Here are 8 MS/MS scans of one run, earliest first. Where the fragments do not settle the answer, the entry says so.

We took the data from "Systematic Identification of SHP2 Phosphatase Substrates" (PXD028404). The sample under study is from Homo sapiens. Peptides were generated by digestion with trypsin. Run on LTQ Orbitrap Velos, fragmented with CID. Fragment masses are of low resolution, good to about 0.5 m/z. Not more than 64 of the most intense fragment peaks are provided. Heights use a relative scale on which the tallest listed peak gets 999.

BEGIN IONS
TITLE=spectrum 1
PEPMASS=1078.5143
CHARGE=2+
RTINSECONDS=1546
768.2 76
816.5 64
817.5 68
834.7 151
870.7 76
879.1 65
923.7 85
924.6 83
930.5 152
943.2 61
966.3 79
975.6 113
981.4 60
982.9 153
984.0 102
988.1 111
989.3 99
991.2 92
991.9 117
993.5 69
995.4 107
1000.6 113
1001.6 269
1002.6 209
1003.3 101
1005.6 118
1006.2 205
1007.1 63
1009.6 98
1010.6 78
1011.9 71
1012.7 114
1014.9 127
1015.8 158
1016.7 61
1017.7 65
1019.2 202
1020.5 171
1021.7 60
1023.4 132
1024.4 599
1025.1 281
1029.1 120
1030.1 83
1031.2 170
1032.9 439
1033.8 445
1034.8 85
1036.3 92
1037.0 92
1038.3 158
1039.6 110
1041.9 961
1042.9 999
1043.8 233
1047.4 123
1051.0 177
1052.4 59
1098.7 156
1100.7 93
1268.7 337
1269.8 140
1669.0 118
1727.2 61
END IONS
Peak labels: {"y7": 816.5, "y9 +GG": 930.5, "y10 +A": 1001.6, "y11 +V": 1100.7, "y13 +PA": 1268.7, "y18^2+": 834.7, "y23^2+": 1042.9, "y10 isotope": 1002.6, "y13 isotope": 1269.8}
Proposed peptide: AGTATSPAGSSPAVAGGTQRPAED [55%]

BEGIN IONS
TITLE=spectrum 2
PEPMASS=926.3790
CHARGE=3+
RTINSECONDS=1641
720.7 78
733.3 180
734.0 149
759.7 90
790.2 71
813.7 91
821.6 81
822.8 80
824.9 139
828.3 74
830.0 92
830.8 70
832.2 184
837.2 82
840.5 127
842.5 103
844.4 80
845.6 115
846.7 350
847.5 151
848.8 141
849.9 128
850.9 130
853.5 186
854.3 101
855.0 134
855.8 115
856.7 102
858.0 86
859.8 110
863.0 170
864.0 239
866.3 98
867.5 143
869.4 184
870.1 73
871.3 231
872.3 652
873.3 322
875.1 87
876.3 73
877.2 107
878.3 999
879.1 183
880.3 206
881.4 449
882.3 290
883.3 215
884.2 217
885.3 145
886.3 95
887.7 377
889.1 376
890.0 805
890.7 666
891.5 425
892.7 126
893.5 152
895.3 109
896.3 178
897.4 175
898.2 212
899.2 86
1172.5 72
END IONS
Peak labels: no ion series assigned
Proposed peptide: GTGDSLRESKVNGDDHHEEDMDMSD isolated at M+1 [60%]

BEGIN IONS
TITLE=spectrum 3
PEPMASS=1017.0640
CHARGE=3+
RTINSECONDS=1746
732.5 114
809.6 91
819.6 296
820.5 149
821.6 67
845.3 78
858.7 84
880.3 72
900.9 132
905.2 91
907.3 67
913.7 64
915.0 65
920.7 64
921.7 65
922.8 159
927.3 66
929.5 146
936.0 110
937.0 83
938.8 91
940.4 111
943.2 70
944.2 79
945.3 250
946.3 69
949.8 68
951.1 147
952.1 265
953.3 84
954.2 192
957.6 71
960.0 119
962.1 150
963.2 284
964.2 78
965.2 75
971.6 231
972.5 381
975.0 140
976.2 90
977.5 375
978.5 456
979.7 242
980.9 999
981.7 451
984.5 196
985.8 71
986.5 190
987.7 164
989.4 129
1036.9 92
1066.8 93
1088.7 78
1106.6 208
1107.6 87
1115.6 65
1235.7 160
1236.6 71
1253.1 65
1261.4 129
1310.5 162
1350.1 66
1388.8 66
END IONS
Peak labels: {"y7": 732.5, "y8 +S": 819.6, "y9 +T": 920.7, "y10 +G": 977.5, "y11 +E": 1106.6, "b22^2+": 1115.6, "y17-H3PO4^2+": 915.0, "b22-H3PO4^2+": 1066.8, "b29-H3PO4^2+": 1388.8, "b18-H3PO4^2+ or y16-H3PO4^2+": 858.7, "y12 or b14": 1235.7, "y25-H3PO4^2+ or y24^2+": 1261.4, "prec-H3PO4^3+": 984.5, "y8 isotope": 820.5, "y11 isotope": 1107.6}
Proposed peptide: SEAAAPHTDAGGGLS[+79.9663]S[+79.9663]DEEEGTSSQAEAAR isolated at M+1 [40%]; alternatively S[+79.9663]EAAAPHTDAGGGLS[+79.9663]SDEEEGTSSQAEAAR isolated at M+1 [25%]; alternatively S[+79.9663]EAAAPHTDAGGGLSS[+79.9663]DEEEGTSSQAEAAR isolated at M+1 [20%]; alternatively SEAAAPHT[+79.9663]DAGGGLS[+79.9663]SDEEEGTSSQAEAAR isolated at M+1 [5%]
The fragments leave the site open.
Taxon: Homo sapiens

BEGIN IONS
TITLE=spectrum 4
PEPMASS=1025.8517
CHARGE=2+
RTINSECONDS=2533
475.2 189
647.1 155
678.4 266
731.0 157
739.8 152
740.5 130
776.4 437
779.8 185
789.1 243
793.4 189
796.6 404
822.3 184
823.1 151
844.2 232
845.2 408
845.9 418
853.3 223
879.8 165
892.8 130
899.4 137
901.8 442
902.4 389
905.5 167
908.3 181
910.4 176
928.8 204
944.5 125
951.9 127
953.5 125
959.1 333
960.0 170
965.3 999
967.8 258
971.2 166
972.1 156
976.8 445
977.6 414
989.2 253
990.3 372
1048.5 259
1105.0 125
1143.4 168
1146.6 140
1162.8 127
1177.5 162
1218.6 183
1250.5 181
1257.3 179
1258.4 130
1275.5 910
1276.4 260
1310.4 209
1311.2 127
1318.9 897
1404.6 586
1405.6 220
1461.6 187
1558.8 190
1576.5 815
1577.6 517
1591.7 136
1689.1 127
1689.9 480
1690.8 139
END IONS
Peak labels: {"y7": 776.4, "y8 +E": 905.5, "y10 +S[+79.9663]A": 1143.4, "y15": 1558.8, "b7": 678.4, "b8 +D": 793.4, "b9 +D": 908.3, "b11 +S[+79.9663]A": 1146.6, "b12 +E": 1275.5, "b13 +E": 1404.6, "b14 +G": 1461.6, "b15 +D": 1576.5, "b16 +L": 1689.9, "b11-H3PO4": 1048.5, "b12-H3PO4": 1177.5, "b16-H3PO4": 1591.7, "b4-H2O or y4": 475.2, "b12 isotope": 1276.4, "b13 isotope": 1405.6, "b15 isotope": 1577.6, "b16 isotope": 1690.8}
Proposed peptide: M[+15.9949]ESEGGADDS[+79.9663]AEEGDLLDD [98%]
Taxon: Homo sapiens

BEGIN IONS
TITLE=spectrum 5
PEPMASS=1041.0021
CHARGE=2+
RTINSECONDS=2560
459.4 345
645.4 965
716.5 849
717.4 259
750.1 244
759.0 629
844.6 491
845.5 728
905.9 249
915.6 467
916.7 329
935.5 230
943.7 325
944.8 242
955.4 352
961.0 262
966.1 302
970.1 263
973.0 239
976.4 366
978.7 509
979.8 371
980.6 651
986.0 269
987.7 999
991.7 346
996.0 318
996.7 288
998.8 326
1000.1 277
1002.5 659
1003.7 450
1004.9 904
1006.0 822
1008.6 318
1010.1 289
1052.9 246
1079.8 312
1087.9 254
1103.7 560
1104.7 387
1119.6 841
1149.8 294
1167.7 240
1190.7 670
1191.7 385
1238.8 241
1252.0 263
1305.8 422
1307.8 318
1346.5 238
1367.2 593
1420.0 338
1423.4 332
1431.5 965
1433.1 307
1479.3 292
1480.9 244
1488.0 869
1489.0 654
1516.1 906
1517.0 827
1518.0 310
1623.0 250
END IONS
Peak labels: {"y4": 459.4, "y7 +AGE": 716.5, "y8 +Q": 844.6, "y9 +A": 915.6, "y10 +S": 1002.5, "y11 +T": 1103.7, "y12 +S": 1190.7, "y13 +D": 1305.8, "b9": 978.7, "b16": 1623.0, "y6 or b6-H2O": 645.4, "y7 isotope": 717.4, "y9 isotope": 916.7, "b9 isotope": 979.8, "y10 isotope": 1003.7, "y11 isotope": 1104.7, "y12 isotope": 1191.7}
Proposed peptide: SLYSDPLDSTSAQAGEGVQR [90%]
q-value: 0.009 | Taxon: Homo sapiens

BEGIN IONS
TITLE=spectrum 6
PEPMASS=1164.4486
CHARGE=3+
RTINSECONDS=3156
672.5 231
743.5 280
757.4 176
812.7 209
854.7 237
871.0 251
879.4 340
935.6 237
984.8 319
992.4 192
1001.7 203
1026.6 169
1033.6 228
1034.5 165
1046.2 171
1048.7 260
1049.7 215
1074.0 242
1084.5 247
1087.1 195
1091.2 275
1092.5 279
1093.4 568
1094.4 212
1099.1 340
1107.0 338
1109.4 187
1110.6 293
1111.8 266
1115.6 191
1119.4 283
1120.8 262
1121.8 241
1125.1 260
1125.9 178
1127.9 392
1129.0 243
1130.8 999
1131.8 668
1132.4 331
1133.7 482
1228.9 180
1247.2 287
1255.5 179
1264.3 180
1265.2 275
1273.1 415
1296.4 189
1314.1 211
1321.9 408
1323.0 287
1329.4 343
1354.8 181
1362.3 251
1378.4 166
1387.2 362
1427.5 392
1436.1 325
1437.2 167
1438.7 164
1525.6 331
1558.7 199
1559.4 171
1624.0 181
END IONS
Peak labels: {"y6": 672.5, "y7 +A": 743.5, "y9 +EE": 1001.7, "y10 +E": 1130.8, "y17^2+": 1033.6, "y20^2+ +EWE": 1255.5, "y23^2+ +IDD": 1427.5, "b9": 1110.6, "y21-H3PO4^2+": 1264.3, "y22-H3PO4^2+": 1321.9, "y23-H3PO4^2+": 1378.4, "b9-H2O": 1092.5, "b18-H3PO4^2+": 1132.4, "b25-H3PO4^2+": 1525.6, "b27-H3PO4^2+": 1624.0, "y8-H2O or y14^2+": 854.7}
Proposed peptide: VFEM[+15.9949]DIDDEWELDES[+79.9663]S[+79.9663]DEEEEASNKPVK isolated at M+1 [75%]; alternatively VFEM[+15.9949]DIDDEWELDES[+79.9663]SDEEEEAS[+79.9663]NKPVK isolated at M+1 [10%]; alternatively VFEM[+15.9949]DIDDEWELDES[+79.9663]S[+79.9663]DEEEEASN[+0.9840]KPVK [10%]; alternatively VFEM[+15.9949]DIDDEWELDESS[+79.9663]DEEEEAS[+79.9663]NKPVK isolated at M+1 [5%]
Taxon: Homo sapiens

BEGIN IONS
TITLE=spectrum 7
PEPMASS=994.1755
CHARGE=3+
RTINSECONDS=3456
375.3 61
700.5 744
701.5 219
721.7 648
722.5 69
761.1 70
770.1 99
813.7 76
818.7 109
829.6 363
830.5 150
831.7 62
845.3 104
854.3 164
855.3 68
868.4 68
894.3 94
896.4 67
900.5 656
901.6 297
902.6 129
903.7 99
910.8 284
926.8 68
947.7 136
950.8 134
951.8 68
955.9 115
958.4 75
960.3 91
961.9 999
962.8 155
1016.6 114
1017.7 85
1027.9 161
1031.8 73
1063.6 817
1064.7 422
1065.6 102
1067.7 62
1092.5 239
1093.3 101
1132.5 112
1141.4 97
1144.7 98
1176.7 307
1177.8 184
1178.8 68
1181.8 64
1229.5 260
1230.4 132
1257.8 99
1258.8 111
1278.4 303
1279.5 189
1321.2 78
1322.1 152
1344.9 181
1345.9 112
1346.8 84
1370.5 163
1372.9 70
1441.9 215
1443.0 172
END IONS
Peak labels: {"y3 +SLR": 375.3, "y6 +PLD": 700.5, "y7 +E": 829.6, "y8 +A": 900.5, "y9 +Y": 1063.6, "y10 +L": 1176.7, "y12 +PA": 1344.9, "y13 +P": 1441.9, "y23^2+": 1278.4, "y24^2+ +S": 1322.1, "y25^2+ +P": 1370.5, "b11": 1144.7, "b12 +L": 1257.8, "b13 +D": 1372.9, "b21^2+": 1141.4, "y15-H3PO4^2+": 813.7, "y17-H3PO4^2+": 926.8, "y25-H3PO4^2+": 1321.2, "b15-H3PO4^2+": 770.1, "b16-H3PO4^2+": 818.7, "b17-H2O^2+": 894.3, "b18-H3PO4^2+": 910.8, "b20-H3PO4^2+": 1027.9, "b20-H2O^2+": 1067.7, "b21-H3PO4^2+": 1092.5, "y13^2+ or b14-H3PO4^2+": 721.7, "y22^2+ or y23-H3PO4^2+": 1229.5, "prec-H3PO4^3+": 961.9, "y6 isotope": 701.5, "y7 isotope": 830.5, "y8 isotope": 901.6, "y9 isotope": 1064.7, "y10 isotope": 1177.8, "y12 isotope": 1345.9, "y13 isotope": 1443.0}
Proposed peptide: KLPSPPGPQELLDS[+79.9663]PPALYAEPLDSLR [98%]
Taxon: Homo sapiens

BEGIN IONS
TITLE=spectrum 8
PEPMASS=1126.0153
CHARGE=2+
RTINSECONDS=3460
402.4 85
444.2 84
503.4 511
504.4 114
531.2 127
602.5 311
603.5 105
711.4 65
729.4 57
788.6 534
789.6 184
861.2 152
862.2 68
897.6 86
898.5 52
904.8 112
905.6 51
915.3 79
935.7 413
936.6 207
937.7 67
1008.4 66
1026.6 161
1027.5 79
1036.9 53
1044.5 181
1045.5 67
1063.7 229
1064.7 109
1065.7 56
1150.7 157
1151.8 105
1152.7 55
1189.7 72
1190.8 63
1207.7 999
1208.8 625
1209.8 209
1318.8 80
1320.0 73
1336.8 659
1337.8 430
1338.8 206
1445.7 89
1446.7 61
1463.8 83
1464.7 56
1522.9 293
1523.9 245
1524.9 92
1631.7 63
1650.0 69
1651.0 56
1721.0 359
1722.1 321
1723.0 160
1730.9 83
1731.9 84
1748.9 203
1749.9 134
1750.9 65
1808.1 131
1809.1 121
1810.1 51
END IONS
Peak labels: {"y3 +VQR": 402.4, "y4 +T": 503.4, "y5 +V": 602.5, "y6 +W": 788.6, "y7 +F": 935.7, "y8 +Q": 1063.7, "y9 +S": 1150.7, "y10 +G": 1207.7, "y11 +E": 1336.8, "y12 +W": 1522.9, "y14 +PT": 1721.0, "y14^2+": 861.2, "y15 +S": 1808.1, "y15^2+": 904.8, "b3 +SLY[+79.9663]": 444.2, "b4 +S": 531.2, "b6 +PT": 729.4, "b7 +W": 915.3, "b8 +E": 1044.5, "b12": 1463.8, "b13 +W": 1650.0, "b14 +V": 1748.9, "y10-H2O": 1189.7, "y11-H2O": 1318.8, "b6-H2O": 711.4, "b7-H2O": 897.6, "b12-H2O": 1445.7, "b13-H2O": 1631.7, "b14-H2O": 1730.9, "y4 isotope": 504.4, "y5 isotope": 603.5, "y6 isotope": 789.6, "y7 isotope": 936.6, "b8 isotope": 1045.5, "y8 isotope": 1064.7, "y9 isotope": 1151.8, "y10 isotope": 1208.8, "y11 isotope": 1337.8, "b12 isotope": 1464.7, "y12 isotope": 1523.9, "b13 isotope": 1651.0, "y14 isotope": 1722.1, "b14-H2O isotope": 1731.9, "b14 isotope": 1749.9, "y15 isotope": 1809.1}
Proposed peptide: SLY[+79.9663]SPTWEGSQFWVTVQR [99%]
Taxon: Homo sapiens